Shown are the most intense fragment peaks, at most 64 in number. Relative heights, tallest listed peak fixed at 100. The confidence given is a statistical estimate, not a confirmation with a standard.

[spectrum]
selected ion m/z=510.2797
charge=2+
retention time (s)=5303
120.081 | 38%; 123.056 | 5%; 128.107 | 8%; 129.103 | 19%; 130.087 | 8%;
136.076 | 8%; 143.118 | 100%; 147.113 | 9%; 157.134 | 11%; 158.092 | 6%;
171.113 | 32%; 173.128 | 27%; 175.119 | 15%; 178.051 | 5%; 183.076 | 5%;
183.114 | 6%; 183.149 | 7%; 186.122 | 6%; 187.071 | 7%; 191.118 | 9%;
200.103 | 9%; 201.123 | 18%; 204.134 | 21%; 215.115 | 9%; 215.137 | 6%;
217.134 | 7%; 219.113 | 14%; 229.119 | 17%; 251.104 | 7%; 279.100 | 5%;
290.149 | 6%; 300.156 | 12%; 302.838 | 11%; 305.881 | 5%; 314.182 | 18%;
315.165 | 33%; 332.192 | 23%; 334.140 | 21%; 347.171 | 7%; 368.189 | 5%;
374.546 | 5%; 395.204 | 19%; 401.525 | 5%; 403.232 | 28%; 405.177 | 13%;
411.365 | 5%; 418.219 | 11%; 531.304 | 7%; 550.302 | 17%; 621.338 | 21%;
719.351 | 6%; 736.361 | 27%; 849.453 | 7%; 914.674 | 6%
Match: GLLDAFAQGK
Conf.: 0.99
Chemical formula: C46H74N12O14 | Calculated mass: 1018.5447 Da | Precursor mass error: +0.1 ppm | Backbone bonds with an ion: 8 of 9 | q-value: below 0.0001 | From protein: DNA polymerase I (polA, B4EZ66) | Position in protein: 725-734 | Taxon: Proteus mirabilis | Residues whose order the peaks leave open: G1-L2
Peak identities: immonium F = 120.081; y1-H2O = 129.103; y1-NH3 = 130.087; a2 = 143.118; y1 = 147.113; b2 = 171.113; y2-H2O = 186.122; int DA = 187.071; int AF-CO = 191.118; int AQ = 200.103; int LD-CO = 201.123; y2 = 204.134; int AF = 219.113; int LD = 229.119; int AFA = 290.149; int LDA = 300.156; y3-H2O = 314.182; y3-NH3 = 315.165; y3 = 332.192; int DAF = 334.140; int FAQ = 347.171; y4 = 403.232; int DAFA = 405.177; y5 = 550.302; y6 = 621.338; y7 = 736.361; y8 = 849.453

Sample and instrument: Organisms in this study: Candida albicans and Proteus mirabilis HI4320. Sample details: strain: HI4320; medium: KBM cell culture medium; treatment: none (unconditioned medium); time: 5 h. Digestion: trypsin. Instrument used: Q Exactive HF.